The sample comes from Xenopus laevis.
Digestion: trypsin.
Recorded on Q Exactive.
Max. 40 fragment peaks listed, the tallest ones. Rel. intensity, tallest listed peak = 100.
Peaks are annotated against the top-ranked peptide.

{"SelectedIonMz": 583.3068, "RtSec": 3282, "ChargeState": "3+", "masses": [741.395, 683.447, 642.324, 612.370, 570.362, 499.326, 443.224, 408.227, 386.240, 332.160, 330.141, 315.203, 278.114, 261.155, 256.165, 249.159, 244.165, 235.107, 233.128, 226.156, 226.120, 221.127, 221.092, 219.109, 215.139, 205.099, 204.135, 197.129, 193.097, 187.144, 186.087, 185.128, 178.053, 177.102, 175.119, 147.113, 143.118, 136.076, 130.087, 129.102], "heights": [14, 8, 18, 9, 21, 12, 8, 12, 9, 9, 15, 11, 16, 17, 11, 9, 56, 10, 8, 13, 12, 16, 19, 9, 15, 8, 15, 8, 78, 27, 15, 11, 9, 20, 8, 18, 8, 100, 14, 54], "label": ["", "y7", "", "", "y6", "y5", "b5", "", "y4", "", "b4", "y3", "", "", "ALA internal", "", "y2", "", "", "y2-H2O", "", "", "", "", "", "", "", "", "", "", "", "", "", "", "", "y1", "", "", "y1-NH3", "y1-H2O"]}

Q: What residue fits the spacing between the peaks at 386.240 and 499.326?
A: The residue mass of leucine or isoleucine (L/I) is 113.084, which matches the gap of 113.086.

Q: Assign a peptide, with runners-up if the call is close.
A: SGGQIMTFDQLALAAPK
Reliability: 95%